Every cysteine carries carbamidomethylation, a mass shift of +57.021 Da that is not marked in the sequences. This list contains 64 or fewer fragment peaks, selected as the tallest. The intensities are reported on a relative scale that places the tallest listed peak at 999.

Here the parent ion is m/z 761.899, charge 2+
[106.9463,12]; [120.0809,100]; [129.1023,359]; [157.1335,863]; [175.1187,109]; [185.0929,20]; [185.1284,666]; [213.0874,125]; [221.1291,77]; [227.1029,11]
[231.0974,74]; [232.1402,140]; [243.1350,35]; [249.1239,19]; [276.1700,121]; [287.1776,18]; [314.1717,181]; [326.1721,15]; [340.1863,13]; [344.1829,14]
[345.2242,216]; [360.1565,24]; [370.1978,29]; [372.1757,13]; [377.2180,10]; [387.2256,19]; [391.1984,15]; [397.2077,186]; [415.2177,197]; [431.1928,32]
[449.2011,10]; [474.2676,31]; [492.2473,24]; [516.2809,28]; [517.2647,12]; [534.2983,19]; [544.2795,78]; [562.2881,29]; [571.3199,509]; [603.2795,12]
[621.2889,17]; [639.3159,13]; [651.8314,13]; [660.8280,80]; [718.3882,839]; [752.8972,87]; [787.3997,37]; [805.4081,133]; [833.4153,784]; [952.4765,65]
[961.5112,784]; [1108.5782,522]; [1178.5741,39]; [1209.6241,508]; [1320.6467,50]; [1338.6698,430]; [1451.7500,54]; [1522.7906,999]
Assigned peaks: 175.12 y1 +R; 232.14 y2 +G; 345.22 y3 +I; 474.27 y4 +E; 571.32 y5 +P; 718.39 y6 +F; 833.42 y7 +D; 961.51 y8 +K; 1108.58 y9 +F; 1209.62 y10 +T; 1338.67 y11 +E; 1451.75 y12 +I; 185.13 b2 +AI; 314.17 b3 +E; 415.22 b4 +T; 562.29 b5 +F; 805.41 b7 +KD; 952.48 b8 +F; 1178.57 b10 +PE; 1320.65 y11-H2O; 660.83 y11-H2O++; 397.21 b4-H2O; 544.28 b5-H2O; 787.40 b7-H2O; 157.13 a2; 387.23 a4; 752.90 precursor-H2O++; 1522.79 precursor; 213.09 int(ET-H2O); 221.13 int(TF-CO); 227.10 int(PE); 231.10 int(ET); 243.14 int(IE); 249.12 int(TF); 276.17 int(FK); 326.17 int(IET-H2O); 340.19 int(PEI); 344.18 int(IET); 360.16 int(DFP); 377.22 int(TFK); 391.20 int(FKD); 492.25 int(TFKD); 120.08 F immonium
Proposed sequence: AIETFKDFPEIGR [very high, 99%]
Mods: none
Formula: C70H107N17O21
Monoisotopic mass: 1521.7827 Da
Backbone bonds with an ion: 12 of 12
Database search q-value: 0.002
Peptide ends: one end was not made by the enzyme

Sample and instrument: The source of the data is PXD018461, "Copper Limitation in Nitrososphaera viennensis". The sample was prepared from Nitrososphaera viennensis EN76. Proteins were digested with trypsin. The mass spectrometer used for acquisition was Q Exactive Plus. Fragment peaks have been charge-reduced to 1+ wherever their charge could be determined.